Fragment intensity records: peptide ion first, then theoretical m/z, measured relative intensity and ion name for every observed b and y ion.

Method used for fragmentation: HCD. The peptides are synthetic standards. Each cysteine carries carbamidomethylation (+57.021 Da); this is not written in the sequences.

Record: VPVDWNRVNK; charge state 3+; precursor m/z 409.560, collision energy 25
- 147.113,3 y1
- 197.128,10 b2
- 261.156,3 y2
- 408.727,8 y6++
- 434.227,1 b7++
- 466.241,23 y7++
- 515.775,38 y8++
- 564.301,100 y9++
- 630.368,3 y5
- 816.448,6 y6
- 867.447,3 b7
- 931.474,13 y7
- 1030.543,3 y8

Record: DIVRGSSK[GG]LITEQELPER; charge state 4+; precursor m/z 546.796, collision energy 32
- 175.119,23 y1
- 229.118,7 b2
- 304.162,6 y2
- 386.203,3 y6++
- 401.214,100 y3
- 484.288,3 b4
- 501.249,2 y8++
- 514.298,29 y4
- 535.801,7 b9++
- 592.343,4 b10++
- 628.341,6 b6
- 642.867,6 b11++
- 643.341,29 y5
- 707.388,5 b12++
- 715.373,7 b7
- 771.400,17 y6
- 835.939,6 b14++
- 900.442,7 y7
- 957.511,5 b8
- 1001.490,9 y8
- 1070.595,9 b9
- 1183.679,5 b10
- 1284.727,3 b11

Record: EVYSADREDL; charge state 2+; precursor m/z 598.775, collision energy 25
- 132.102,10 y1
- 229.118,36 b2
- 247.129,7 y2
- 392.182,5 b3
- 403.188,4 y7++
- 475.714,6 b8++
- 479.214,2 b4
- 484.720,41 y8++
- 532.273,7 y4
- 647.299,32 y5
- 718.337,46 y6
- 805.369,89 y7
- 950.421,7 b8
- 968.432,100 y8
- 1065.448,5 b9
- 1067.500,2 y9

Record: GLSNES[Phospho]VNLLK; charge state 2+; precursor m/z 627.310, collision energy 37
- 147.113,100 y1
- 171.113,69 b2
- 258.145,18 b3
- 260.197,56 y2
- 373.281,30 y3
- 487.324,53 y4
- 586.392,24 y5
- 753.391,19 y6
- 996.476,8 y8
- 1083.508,11 y9

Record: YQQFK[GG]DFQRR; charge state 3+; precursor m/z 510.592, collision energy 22
- 175.119,2 y1
- 292.129,21 b2
- 303.677,7 y4++
- 420.188,2 b3
- 482.260,4 y6++
- 555.794,20 y7++
- 619.823,100 y8++
- 683.852,19 y9++
- 924.421,2 b6

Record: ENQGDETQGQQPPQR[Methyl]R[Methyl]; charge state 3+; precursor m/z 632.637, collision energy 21
- 244.093,8 b2
- 292.685,1 y4++
- 341.211,33 y5++
- 372.151,6 b3
- 405.241,8 y6++
- 429.173,1 b4
- 469.270,3 y7++
- 497.781,31 y8++
- 561.810,21 y9++
- 612.334,45 y10++
- 676.855,40 y11++
- 734.369,31 y12++
- 762.879,100 y13++
- 826.909,33 y14++

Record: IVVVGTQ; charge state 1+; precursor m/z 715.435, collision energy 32
- 147.076,32 y1
- 213.160,87 b2
- 248.124,16 y2
- 305.146,23 y3
- 312.228,100 b3
- 404.214,28 y4
- 411.297,8 b4
- 503.282,11 y5

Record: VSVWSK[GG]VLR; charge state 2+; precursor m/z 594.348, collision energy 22
- 175.119,26 y1
- 187.108,17 b2
- 286.176,8 b3
- 288.203,15 y2
- 387.271,11 y3
- 451.764,37 y6++
- 472.255,14 b4
- 501.298,76 y7++
- 544.814,40 y8++
- 559.287,5 b5
- 629.409,20 y4
- 716.441,67 y5
- 801.425,7 b6
- 900.494,9 b7
- 902.521,100 y6
- 1001.589,23 y7
- 1013.578,21 b8
- 1088.621,8 y8

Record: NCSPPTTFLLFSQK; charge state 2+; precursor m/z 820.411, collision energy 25
- 147.113,2 y1
- 275.081,74 b2
- 362.113,23 b3
- 362.203,7 y3
- 509.272,7 y4
- 591.332,2 y10++
- 622.356,5 y5
- 639.858,100 y11++
- 683.374,13 y12++
- 735.440,4 y6
- 763.390,2 y13++
- 882.508,5 y7
- 983.556,4 y8
- 1018.466,1 b9
- 1084.604,3 y9
- 1181.656,20 y10
- 1278.709,96 y11
- 1365.741,44 y12

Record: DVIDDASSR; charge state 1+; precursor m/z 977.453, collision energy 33
- 175.119,21 y1
- 215.103,13 b2
- 262.151,5 y2
- 328.187,7 b3
- 420.220,100 y4
- 535.247,84 y5
- 558.241,6 b5
- 629.278,9 b6
- 650.274,4 y6
- 763.358,4 y7
- 862.427,61 y8